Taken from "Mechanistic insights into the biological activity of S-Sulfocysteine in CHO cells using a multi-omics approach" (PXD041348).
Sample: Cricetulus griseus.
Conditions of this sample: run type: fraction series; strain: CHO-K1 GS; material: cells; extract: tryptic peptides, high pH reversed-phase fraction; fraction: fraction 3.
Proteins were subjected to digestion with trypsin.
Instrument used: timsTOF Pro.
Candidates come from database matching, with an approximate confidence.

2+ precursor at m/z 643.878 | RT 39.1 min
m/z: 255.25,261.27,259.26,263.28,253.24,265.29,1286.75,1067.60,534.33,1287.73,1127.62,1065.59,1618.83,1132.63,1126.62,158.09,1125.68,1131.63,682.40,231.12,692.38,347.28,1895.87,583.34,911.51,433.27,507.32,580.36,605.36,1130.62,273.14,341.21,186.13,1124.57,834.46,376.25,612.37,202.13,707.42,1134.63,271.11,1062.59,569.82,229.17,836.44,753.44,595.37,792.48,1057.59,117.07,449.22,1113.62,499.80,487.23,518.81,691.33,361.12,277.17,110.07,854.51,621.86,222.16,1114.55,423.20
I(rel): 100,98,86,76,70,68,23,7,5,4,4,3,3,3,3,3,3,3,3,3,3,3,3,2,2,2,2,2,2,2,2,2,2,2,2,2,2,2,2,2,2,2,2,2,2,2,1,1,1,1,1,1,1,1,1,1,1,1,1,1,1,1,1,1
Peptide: (tmtpro)-AGTASSGK(tmtpro)
Confidence: medium
Observed mass: 1285.741 Da
Annotation: 376.25 b1+, 433.27 b2+, 595.37 y3+, 605.36 b4+, 682.40 y4+, 692.38 b5+, 753.44 y5+, 836.44 b7+, 911.51 y7+, 1286.75 prec+